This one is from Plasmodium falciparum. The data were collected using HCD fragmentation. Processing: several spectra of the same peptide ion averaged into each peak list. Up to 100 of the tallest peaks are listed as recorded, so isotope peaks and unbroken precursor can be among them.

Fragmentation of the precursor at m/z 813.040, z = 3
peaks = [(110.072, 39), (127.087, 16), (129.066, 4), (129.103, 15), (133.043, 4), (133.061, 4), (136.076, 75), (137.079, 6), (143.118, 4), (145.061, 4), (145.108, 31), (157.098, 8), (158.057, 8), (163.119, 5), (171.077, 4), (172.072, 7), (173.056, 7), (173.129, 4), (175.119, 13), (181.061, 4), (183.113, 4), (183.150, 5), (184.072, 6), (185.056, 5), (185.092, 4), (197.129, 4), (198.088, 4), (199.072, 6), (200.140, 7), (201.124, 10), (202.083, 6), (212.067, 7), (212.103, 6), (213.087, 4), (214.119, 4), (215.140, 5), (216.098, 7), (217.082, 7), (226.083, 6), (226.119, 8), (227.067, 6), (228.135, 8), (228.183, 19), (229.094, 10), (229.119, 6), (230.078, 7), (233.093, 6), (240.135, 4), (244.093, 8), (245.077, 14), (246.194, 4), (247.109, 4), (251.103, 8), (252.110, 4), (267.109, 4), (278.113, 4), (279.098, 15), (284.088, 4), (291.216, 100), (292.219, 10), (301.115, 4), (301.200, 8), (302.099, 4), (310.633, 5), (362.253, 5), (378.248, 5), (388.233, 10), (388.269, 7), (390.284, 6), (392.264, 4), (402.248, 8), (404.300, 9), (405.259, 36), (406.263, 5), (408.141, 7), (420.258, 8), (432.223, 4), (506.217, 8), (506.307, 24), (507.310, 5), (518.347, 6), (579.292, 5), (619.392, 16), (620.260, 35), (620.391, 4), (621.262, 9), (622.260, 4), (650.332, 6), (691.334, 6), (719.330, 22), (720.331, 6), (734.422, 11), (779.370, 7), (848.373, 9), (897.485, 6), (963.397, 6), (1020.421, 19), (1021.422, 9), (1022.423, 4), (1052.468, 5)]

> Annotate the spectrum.
291.216: y1
136.076: immonium Y
405.259: y2
620.260: b4
145.108: cleaved tag
506.307: y3
719.330: b5
1020.421: b8
619.392: y4
279.098: int. YD
245.077: int. ED
734.422: y5
388.233: y2-NH3
292.219: y1 iso1
201.124: int. VE-CO
229.094: int. NN
621.262: b4 iso1
848.373: b6
1021.422: b8 iso1
506.217: b3
251.103: int. YD-CO
173.056: int. DG
216.098: int. TN
217.082: int. ED-CO
408.141: int. YDE
897.485: y6
720.331: b5 iso1
691.334: a5
137.079: immonium Y iso1
963.397: b7
227.067: int. ED-H2O
229.119: int. VE
215.140: int. LT
507.310: y3 iso1
406.263: y2 iso1
133.043: immonium C(cam)
198.088: int. TN-H2O
197.129: int. LT-H2O
145.061: int. DG-CO
284.088: int. EDG-H2O
622.260: b4 iso2
302.099: int. EDG
214.119: int. NV
1022.423: b8 iso2
620.391: y4 iso1

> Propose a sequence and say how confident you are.
(itraq4)-SC(cam)NNVEDGIYDEYDLTNK(itraq4), 0.99

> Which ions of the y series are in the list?
y1, y2, y3, y4, y5 and y6.

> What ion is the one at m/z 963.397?
m/z 963.397 represents b7, namely the first 7 residues (SCNNVED), charge 1+.